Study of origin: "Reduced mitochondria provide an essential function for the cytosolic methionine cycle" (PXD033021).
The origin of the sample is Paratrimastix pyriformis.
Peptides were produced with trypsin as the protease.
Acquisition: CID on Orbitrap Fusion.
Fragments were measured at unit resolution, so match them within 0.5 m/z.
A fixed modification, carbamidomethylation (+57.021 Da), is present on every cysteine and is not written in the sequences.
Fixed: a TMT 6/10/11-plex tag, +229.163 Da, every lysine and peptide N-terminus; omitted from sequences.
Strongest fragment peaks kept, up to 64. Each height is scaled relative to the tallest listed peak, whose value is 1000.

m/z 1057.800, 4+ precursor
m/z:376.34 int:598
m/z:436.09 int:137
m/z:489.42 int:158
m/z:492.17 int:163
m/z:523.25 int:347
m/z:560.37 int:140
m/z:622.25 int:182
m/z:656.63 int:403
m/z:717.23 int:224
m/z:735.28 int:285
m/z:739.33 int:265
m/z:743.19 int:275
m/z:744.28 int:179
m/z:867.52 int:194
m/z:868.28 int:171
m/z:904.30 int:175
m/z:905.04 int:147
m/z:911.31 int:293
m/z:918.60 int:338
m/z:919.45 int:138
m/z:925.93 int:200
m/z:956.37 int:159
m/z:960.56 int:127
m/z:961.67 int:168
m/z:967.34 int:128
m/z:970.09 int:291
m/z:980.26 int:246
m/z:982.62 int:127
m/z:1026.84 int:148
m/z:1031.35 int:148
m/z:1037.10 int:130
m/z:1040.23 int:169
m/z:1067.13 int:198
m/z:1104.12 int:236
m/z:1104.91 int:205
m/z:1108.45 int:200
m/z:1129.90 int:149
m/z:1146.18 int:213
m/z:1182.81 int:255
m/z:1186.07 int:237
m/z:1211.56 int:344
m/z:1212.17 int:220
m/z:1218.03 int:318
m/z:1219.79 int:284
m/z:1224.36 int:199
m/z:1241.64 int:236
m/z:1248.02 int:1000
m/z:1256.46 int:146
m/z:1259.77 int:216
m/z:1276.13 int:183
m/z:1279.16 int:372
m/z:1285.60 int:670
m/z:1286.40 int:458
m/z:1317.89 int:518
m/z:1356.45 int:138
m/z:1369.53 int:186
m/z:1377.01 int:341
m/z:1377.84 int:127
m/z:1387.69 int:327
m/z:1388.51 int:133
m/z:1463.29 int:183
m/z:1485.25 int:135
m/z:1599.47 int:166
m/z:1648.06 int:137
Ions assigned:
| m/z | ion |
|---|---|
| 376.34 | y1 |
| 489.42 | y2 |
| 560.37 | y3 |
| 918.60 | y7 |
| 1259.77 | y10 |
| 1026.84 | y17++ |
| 1146.18 | y20++ |
| 1276.13 | y22++ |
| 1377.01 | y24++ |
| 967.34 | y25+++ |
| 656.63 | b4 |
| 982.62 | b8 |
| 1485.25 | b26++ |
| 1599.47 | b28++ |
| 919.45 | y7 13C |
Assignment: LAEISPAAM(ox)AEFNSFLPAAWSHAN(deam)PVDILGDADAIK
Assignment confidence: toss-up, 60%
Other contenders: LAEISPAAM(ox)AEFN(deam)SFLPAAWSHANPVDILGDADAIK - long shot, 15%; anything else - long shot, 25%
Observed mass: 4227.171 Da